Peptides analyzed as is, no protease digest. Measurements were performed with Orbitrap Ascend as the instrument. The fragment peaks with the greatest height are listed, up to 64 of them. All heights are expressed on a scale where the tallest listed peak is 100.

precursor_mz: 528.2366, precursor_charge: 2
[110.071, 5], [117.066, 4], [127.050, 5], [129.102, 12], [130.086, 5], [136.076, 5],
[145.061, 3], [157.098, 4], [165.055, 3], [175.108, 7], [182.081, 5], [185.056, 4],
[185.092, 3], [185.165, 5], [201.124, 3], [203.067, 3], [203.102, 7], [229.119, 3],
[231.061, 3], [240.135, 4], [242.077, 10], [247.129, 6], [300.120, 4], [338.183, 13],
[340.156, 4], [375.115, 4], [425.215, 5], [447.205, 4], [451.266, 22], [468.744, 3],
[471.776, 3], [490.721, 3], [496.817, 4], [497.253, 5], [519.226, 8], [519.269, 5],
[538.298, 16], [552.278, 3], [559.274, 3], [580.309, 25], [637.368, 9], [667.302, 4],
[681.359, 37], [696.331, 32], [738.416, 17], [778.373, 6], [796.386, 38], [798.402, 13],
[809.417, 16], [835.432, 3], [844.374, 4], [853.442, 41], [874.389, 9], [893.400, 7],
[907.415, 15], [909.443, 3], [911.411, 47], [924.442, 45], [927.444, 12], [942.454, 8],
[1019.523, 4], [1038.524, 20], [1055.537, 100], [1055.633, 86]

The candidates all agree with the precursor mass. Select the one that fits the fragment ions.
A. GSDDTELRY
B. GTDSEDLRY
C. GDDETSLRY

Option A. Counting the matched b and y ions gives 10 for A, 4 for B and 5 for C.

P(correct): 0.99
Fragment assignments:
117.066 → a2
127.050 → b2-H2O
136.076 → Imm-Y
145.061 → b2
182.081 → y1
242.077 → b3-H2O
338.183 → y2
375.115 → b4
447.205 → y7-H2O^2
451.266 → y3
490.721 → y8-H2O^2
519.226 → precursor-H2O^2
580.309 → y4
681.359 → y5
778.373 → y6-H2O
796.386 → y6
874.389 → b8
893.400 → y7-H2O
911.411 → y7
Probable co-eluting peptide: TTDTVIRSY, charge 2, m/z 528.27; its peaks: b2 203.102, y3 425.215, y4 538.298, y5 637.368, y6 738.416, y7 853.442